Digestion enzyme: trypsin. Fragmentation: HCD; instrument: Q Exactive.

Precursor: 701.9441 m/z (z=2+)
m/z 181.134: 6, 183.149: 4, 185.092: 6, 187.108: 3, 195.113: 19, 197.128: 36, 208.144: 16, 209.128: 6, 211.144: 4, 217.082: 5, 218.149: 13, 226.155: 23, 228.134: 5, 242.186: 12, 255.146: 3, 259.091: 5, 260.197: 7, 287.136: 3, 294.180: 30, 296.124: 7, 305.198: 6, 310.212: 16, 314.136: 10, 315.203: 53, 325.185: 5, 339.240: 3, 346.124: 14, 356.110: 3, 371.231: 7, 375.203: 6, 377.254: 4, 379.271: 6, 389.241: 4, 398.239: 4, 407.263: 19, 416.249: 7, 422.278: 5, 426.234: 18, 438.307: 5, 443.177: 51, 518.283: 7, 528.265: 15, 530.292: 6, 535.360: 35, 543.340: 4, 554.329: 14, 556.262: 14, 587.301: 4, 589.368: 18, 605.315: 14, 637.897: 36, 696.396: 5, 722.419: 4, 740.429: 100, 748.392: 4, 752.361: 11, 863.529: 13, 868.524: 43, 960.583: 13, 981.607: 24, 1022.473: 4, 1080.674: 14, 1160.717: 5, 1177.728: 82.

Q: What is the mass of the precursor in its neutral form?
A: M = (m/z − 1.00728) × 2 = 1401.874 Da.

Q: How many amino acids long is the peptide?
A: Residue count: 13.

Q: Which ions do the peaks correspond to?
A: int. PI-CO at 183.149, int. PP at 195.113, int. PV at 197.128, b2-H2O at 208.144, b2-NH3 at 209.128, int. PI at 211.144, y2 at 218.149, b2 at 226.155, int. IN at 228.134, int. IK at 242.186, int. PPV at 294.180, b3-H2O at 305.198, int. PVI at 310.212, y3 at 315.203, int. PIN at 325.185, int. IKP at 339.240, y4-H2O at 398.239, int. PPVI at 407.263, y4 at 416.249, b4 at 422.278, int. PINT at 426.234, int. PVIK at 438.307, y5 at 530.292, b5 at 535.360, y11++ at 589.368, y12++ at 637.897, y7-H2O at 722.419, y7 at 740.429, y8 at 868.524, y9 at 981.607, y10 at 1080.674, y11 at 1177.728

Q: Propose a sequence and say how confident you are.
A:
  KPPVIKPINTPAK (confidence 0.99)